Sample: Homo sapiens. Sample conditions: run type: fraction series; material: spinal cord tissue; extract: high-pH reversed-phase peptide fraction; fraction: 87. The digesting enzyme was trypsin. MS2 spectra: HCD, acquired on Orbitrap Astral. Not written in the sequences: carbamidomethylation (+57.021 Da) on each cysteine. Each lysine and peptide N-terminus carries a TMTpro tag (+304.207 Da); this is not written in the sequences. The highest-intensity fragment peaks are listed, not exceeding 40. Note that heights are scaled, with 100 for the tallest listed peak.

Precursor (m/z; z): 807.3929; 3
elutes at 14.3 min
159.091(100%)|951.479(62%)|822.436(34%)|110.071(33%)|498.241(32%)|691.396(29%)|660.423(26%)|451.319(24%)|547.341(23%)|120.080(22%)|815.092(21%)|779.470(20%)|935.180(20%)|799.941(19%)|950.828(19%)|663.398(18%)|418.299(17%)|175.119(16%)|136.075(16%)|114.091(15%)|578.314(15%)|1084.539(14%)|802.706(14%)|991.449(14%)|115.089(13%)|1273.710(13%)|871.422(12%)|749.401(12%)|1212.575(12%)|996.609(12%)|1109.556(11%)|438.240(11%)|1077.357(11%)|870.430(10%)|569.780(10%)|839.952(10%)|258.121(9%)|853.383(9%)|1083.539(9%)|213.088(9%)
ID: GESLMEWAENVMQIHADR (99%)
Modified residues: only the fixed ones
Theoretical neutral mass: 2419.1585 Da
Precursor error: -0.7 ppm
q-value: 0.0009
Organism: Homo sapiens
Measured neutral mass: 2419.157 Da
Order taken from the database: G1-S3, W7-A8, N10-V11, M12-I14, H15-D17
Assignments:
y(1)	175.12
y(4)	498.24
y(7)	870.43
y(9)	1083.54
y(10)	1212.58
b(3)	578.31
b(4)	691.40
b(5)	822.44
b(6)	951.48
a(4)	663.40
H immonium	110.07
W immonium	159.09